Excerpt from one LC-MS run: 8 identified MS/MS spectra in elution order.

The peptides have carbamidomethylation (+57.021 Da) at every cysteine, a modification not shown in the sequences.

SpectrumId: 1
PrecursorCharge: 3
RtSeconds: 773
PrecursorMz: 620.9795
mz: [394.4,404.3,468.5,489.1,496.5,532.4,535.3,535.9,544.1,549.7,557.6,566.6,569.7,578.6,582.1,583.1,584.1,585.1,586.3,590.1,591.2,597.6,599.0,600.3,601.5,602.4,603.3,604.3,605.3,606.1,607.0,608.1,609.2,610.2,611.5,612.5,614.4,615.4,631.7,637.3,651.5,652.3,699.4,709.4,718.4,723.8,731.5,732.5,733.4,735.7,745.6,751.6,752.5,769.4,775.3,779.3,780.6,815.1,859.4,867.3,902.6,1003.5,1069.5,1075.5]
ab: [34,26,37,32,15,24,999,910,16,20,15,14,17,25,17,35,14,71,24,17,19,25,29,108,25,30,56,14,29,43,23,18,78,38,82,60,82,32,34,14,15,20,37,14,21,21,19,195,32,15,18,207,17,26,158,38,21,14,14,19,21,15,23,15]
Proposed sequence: DRVNDVCTNGQDLVKK
Estimated probability: 90%
Error: +0.4 ppm
Taxon: Equus caballus
Identified fragments: 600.3 is b(5), 601.5 is b(5) iso1, 602.4 is y(5), 699.4 is b(6), 769.4 is y(7)-H2O

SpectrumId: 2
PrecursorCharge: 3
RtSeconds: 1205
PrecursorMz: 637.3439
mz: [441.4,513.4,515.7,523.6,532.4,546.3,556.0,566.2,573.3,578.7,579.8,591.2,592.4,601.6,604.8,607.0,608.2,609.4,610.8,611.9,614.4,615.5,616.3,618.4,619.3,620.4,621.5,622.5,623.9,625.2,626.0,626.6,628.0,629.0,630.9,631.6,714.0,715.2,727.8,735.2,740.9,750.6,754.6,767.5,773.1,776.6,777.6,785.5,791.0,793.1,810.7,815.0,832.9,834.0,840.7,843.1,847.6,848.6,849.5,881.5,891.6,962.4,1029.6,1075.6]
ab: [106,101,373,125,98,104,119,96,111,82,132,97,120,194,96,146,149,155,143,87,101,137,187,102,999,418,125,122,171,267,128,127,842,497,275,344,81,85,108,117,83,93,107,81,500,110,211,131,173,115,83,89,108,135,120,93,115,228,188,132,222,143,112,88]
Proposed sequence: KPDQHFKPYLSPDLPK
Estimated probability: 98%
Error: +0.0 ppm
Taxon: Equus caballus
Identified fragments: 515.7 is y(9)++, 628.0 is b(10)++, 631.6 is precursor-H2O+++, 777.6 is b(13)++, 785.5 is y(13)++, 834.0 is b(14)++ or y(14)-H2O++, 843.1 is y(14)++, 881.5 is b(7), 891.6 is y(15)++, 1029.6 is y(9)

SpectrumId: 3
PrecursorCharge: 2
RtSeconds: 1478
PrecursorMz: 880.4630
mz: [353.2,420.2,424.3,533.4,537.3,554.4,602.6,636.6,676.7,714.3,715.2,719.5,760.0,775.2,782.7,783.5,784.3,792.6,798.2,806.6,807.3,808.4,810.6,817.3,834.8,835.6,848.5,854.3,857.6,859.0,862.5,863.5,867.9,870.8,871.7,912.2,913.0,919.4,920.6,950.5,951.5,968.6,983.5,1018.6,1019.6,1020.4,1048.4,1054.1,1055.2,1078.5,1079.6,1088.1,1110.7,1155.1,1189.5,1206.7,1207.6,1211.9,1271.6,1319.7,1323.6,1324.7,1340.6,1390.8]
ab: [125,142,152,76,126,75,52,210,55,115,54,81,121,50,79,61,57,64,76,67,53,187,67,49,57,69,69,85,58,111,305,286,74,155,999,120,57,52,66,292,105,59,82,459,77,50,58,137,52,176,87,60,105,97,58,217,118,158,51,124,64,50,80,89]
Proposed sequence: QLQALQQSGSSVLSADK
Estimated probability: 99%
Error: +0.1 ppm
Taxon: Equus caballus
Identified fragments: 353.2 is b(3)-NH3, 420.2 is y(4), 424.3 is b(4)-NH3, 533.4 is y(5), 537.3 is b(5)-NH3, 554.4 is b(5), 719.5 is y(7), 760.0 is y(15)++, 806.6 is y(8), 810.6 is b(7), 871.7 is precursor-H2O++, 950.5 is y(10), 951.5 is y(10) iso1, 1078.5 is y(11), 1079.6 is y(11) iso1, 1189.5 is y(12)-NH3, 1206.7 is y(12), 1207.6 is y(12) iso1, 1319.7 is y(13), 1323.6 is b(13)-NH3, 1324.7 is b(13)-NH3 iso1, 1390.8 is y(14)

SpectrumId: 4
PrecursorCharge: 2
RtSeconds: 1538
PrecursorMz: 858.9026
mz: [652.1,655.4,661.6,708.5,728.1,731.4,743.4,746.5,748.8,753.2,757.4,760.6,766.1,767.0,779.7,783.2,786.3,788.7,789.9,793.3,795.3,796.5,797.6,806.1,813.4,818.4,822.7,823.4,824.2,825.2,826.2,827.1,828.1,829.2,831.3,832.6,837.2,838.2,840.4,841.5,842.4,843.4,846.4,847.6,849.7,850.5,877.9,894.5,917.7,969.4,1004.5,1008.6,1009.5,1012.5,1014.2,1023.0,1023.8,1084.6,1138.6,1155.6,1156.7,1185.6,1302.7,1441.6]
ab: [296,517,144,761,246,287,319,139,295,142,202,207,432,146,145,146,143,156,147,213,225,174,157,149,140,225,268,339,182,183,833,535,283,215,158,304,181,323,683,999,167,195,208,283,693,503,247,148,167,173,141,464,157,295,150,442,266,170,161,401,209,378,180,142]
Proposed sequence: GEDLFFNYGNRQEK
Estimated probability: 99%
Error: +0.2 ppm
Taxon: Equus caballus
Identified fragments: 652.1 is y(10)++, 708.5 is y(11)++, 731.4 is y(6), 766.1 is y(12)++, 823.4 is b(7), 824.2 is b(7) iso1, 849.7 is precursor-H2O++, 894.5 is y(7), 969.4 is b(8)-NH3, 1008.6 is y(8), 1009.5 is y(8) iso1, 1138.6 is y(9)-NH3, 1155.6 is y(9), 1156.7 is y(9) iso1, 1302.7 is y(10), 1441.6 is b(12)

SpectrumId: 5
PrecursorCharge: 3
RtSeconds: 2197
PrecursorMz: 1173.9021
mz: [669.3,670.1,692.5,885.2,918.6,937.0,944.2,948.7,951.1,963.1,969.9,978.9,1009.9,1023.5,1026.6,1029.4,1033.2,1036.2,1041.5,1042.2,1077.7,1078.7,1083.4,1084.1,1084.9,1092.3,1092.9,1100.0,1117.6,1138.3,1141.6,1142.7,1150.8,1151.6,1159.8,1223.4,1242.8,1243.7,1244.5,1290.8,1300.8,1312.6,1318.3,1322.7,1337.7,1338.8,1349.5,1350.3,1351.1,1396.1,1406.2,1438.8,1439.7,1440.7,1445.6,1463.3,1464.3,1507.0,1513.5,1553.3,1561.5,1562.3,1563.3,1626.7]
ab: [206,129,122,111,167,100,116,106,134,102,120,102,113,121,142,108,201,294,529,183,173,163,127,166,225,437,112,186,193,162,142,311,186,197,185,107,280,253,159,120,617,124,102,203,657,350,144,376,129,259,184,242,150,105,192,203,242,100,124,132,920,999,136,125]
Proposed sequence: GLVEPVNIVDNGDGTHTVTYTPSQEGPYM[+15.9949]VSVK
Estimated probability: 90%
Error: -0.9 ppm
Taxon: Equus caballus
Identified fragments: 692.5 is b(7)-NH3, 951.1 is b(19)-H2O++, 1041.5 is b(20)++ or y(29)+++, 1092.3 is b(21)++, 1100.0 is y(20)++, 1117.6 is y(31)+++, 1242.8 is y(23)++, 1312.6 is b(25)++, 1322.7 is b(13), 1337.7 is y(12), 1338.8 is y(12) iso1, 1349.5 is y(25)++, 1406.2 is y(26)++, 1438.8 is y(13), 1439.7 is y(13) iso1, 1463.3 is y(27)++, 1561.5 is y(29)++

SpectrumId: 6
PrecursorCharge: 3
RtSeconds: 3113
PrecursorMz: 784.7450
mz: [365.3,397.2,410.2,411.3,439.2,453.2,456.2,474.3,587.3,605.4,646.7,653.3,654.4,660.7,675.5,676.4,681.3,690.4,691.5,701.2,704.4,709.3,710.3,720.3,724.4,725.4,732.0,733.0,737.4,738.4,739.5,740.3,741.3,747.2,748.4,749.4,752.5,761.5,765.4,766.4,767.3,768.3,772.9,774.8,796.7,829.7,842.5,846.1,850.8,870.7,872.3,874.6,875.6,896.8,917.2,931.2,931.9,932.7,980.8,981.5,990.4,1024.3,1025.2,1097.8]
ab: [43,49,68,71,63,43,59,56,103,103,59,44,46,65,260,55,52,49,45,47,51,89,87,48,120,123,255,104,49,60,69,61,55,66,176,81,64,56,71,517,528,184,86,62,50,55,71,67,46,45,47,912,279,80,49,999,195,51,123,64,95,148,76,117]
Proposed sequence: ASFSVLGDILGSAM[+15.9949]RDTQNLLK
Estimated probability: 99%
Error: -1.0 ppm
Taxon: Equus caballus
Identified fragments: 474.3 is b(5)-H2O, 587.3 is b(6)-H2O, 605.4 is b(6), 675.5 is y(12)++, 732.0 is y(13)++, 846.1 is y(15)++, 874.6 is y(16)++, 931.2 is y(17)++, 980.8 is y(18)++, 990.4 is b(19)++, 1024.3 is y(19)++, 1097.8 is y(20)++

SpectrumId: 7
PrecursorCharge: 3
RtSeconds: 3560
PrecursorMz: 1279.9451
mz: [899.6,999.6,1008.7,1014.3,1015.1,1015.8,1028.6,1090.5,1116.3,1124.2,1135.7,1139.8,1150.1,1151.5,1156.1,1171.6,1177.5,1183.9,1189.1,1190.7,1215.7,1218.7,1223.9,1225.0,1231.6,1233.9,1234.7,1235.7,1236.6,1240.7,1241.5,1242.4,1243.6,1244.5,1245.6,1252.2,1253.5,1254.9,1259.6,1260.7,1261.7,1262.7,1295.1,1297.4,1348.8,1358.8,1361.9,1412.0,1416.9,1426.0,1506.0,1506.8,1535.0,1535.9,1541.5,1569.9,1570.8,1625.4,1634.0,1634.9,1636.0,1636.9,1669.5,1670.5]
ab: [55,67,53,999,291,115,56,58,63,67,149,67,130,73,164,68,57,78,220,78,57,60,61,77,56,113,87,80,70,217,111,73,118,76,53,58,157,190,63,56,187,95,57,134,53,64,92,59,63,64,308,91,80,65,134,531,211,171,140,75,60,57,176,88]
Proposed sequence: SWVQAQGACQELGAQLLSLASYEEEHFVANM[+15.9949]LNK
Estimated probability: 90%
Error: -0.1 ppm
Taxon: Equus caballus
Identified fragments: 999.6 is y(17)++, 1156.1 is y(31)+++, 1189.1 is y(32)+++, 1218.7 is y(10), 1240.7 is y(22)++, 1297.4 is y(23)++, 1361.9 is y(24)++, 1426.0 is y(25)++, 1506.0 is y(26)++, 1541.5 is y(27)++, 1569.9 is y(28)++, 1634.0 is y(29)++, 1669.5 is y(30)++

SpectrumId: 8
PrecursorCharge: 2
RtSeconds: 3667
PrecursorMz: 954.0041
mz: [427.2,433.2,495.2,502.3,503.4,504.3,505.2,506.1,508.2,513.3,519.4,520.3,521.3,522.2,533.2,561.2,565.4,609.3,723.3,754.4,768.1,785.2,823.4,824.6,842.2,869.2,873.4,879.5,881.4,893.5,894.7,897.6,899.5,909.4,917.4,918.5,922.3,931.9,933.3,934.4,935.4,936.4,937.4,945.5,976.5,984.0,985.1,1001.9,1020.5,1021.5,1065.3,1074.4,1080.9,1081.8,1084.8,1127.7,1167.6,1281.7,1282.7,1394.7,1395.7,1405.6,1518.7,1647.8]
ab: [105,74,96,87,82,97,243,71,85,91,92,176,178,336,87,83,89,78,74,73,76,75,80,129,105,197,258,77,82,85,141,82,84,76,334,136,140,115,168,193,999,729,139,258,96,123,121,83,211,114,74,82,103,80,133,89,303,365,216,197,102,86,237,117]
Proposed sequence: IGNDLLNFFSHFIELK
Estimated probability: 99%
Error: -2.7 ppm
Taxon: Equus caballus
Identified fragments: 495.2 is b(5)-H2O, 502.3 is y(4), 513.3 is b(5), 609.3 is b(6)-NH3, 723.3 is b(7)-NH3, 754.4 is y(12)++, 824.6 is b(14)++, 869.2 is y(14)++, 873.4 is y(7), 897.6 is y(15)++, 1020.5 is y(8), 1021.5 is y(8) iso1, 1167.6 is y(9), 1281.7 is y(10), 1282.7 is y(10) iso1, 1394.7 is y(11), 1395.7 is y(11) iso1, 1405.6 is b(12), 1518.7 is b(13), 1647.8 is b(14)

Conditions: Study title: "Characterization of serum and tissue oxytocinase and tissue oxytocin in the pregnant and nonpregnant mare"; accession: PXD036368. The material is from Equus caballus. The study characterizes oxytocinase (LNPEP) and oxytocin (OXT) in mares across reproductive states and tissues. For LC-MS/MS, SDS-PAGE gel bands at the expected molecular weights of LNPEP (about 115-150 kDa) and OXT (about 10-17 kDa) were excised from equine tissue extracts to confirm protein identity. Proteolysis was carried out with trypsin. What were the spectra measured on? Orbitrap Fusion. Fragments were measured at unit resolution, so match them within 0.5 m/z.